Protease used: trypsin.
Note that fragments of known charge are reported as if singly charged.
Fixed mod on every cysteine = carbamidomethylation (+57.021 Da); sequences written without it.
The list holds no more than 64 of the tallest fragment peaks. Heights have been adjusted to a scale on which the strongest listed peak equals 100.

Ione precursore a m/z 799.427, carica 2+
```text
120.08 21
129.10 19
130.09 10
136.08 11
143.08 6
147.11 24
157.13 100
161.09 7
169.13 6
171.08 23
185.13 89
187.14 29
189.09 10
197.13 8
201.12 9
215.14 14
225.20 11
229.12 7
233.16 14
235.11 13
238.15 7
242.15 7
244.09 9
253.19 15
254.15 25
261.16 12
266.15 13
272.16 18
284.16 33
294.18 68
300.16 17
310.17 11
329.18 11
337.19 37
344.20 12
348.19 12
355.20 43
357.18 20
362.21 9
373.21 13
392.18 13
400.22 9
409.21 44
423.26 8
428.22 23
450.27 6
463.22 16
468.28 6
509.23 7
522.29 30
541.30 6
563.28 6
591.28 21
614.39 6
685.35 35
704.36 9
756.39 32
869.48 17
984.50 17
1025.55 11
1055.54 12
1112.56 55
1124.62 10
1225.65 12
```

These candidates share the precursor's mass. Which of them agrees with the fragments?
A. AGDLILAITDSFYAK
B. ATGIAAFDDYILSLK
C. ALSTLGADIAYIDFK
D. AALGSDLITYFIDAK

Choice C, ALSTLGADIAYIDFK.

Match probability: 99%
Fragment annotation: 147.11 [y1]; 294.18 [y2]; 409.21 [y3]; 522.29 [y4]; 685.35 [y5]; 756.39 [y6]; 869.48 [y7]; 984.50 [y8]; 1055.54 [y9]; 1112.56 [y10]; 1225.65 [y11]; 185.13 [b2]; 272.16 [b3]; 373.21 [b4]; 129.10 [y1-H2O]; 130.09 [y1-NH3]; 392.18 [y3-NH3]; 254.15 [b3-H2O]; 355.20 [b4-H2O]; 468.28 [b5-H2O]; 157.13 [a2]; 161.09 [internal ST-CO]; 171.08 [internal ST-H2O]; 187.14 [internal TL-CO]; 189.09 [internal ST]; 197.13 [internal TL-H2O]; 201.12 [internal LS]; 215.14 [internal TL]; 229.12 [internal DI]; 235.11 [internal AY]; 242.15 [internal LGA]; 244.09 [internal GAD]; 300.16 [internal ADI]; 348.19 [internal IAY]; 357.18 [internal LGAD]; 463.22 [internal DIAY]; 120.08 [imm(F)]; 136.08 [imm(Y)]